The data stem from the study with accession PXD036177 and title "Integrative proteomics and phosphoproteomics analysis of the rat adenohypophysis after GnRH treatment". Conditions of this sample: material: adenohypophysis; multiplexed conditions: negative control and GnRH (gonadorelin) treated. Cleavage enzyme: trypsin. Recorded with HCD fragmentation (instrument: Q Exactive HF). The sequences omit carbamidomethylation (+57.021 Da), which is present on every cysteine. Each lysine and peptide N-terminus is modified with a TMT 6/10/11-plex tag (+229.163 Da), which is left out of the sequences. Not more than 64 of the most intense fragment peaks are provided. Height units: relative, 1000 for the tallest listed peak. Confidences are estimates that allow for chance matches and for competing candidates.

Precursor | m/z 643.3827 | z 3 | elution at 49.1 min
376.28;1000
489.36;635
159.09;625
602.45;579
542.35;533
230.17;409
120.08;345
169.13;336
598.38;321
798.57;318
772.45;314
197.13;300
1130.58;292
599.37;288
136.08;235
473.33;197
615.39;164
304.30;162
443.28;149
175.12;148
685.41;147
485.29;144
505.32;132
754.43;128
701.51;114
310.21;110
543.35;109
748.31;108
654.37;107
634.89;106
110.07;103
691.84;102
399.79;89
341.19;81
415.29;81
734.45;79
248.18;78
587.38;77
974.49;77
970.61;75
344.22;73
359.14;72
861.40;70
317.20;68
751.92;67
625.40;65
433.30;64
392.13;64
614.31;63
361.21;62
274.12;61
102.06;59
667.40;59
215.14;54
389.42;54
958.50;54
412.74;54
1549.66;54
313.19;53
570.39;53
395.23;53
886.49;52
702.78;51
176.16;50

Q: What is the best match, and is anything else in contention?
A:
1. SPALSSWGDPVLLK	near certain

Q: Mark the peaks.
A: 159.09 [Imm-W]; 169.13 [internal-PV-CO]; 197.13 [internal-PV]; 230.17 [intact tag]; 274.12 [internal-SW]; 310.21 [internal-PVL]; 317.20 [b1+]; 359.14 [internal-WGD]; 376.28 [y1+]; 399.79 [y5++]; 485.29 [b3+]; 489.36 [y2+]; 598.38 [b4+]; 602.45 [y3+]; 667.40 [b5-H2O+]; 685.41 [b5+]; 701.51 [y4+]; 754.43 [b6-H2O+]; 772.45 [b6+]; 798.57 [y5+]; 970.61 [y7+]; 1130.58 [b9+]

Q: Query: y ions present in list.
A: y1, y2, y3, y4, y5 and y7.

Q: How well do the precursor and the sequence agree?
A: Referenced to the computed m/z of 643.3801, the error is +4.1 ppm.

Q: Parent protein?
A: Protein O-linked-mannose beta-1,2-N-acetylglucosaminyltransferase 1 (Pomgnt1, Q5XIN7), residues 228 to 241.